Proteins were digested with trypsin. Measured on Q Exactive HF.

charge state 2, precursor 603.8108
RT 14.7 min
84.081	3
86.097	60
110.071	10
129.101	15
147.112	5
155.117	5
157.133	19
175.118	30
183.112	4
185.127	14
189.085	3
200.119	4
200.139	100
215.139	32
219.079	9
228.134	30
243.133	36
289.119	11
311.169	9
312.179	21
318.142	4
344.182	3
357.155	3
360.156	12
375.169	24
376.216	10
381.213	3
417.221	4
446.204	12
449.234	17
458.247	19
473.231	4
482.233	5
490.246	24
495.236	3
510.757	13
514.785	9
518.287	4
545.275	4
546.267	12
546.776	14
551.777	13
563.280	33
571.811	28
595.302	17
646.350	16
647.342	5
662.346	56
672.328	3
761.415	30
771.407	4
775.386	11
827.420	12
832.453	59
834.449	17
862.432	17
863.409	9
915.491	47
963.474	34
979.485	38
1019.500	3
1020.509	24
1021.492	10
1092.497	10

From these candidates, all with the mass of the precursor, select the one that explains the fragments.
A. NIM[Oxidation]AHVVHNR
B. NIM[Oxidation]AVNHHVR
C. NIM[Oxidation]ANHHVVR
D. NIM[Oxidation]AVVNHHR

Result: D, NIM[Oxidation]AVVNHHR. Counting the matched b and y ions gives 9 for A, 11 for B, 9 for C and 14 for D.

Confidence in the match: 99%
Peak labels:
ion	m/z
imm. L/I	86.097
imm. H	110.071
y1	175.118
a2	200.139
int. M[Oxidation]A	219.079
b2	228.134
b3-CH4SO	311.169
y2	312.179
b3-H2O	357.155
b3	375.169
y6++	381.213
b4	446.204
y3	449.234
y8-CH4SO++	458.247
y8++	490.246
b5	545.275
y4	563.280
prec-CH4SO++	571.811
prec-NH3++	595.302
y5	662.346
y6	761.415
y7	832.453
y8-CH4SO	915.491
y8	979.485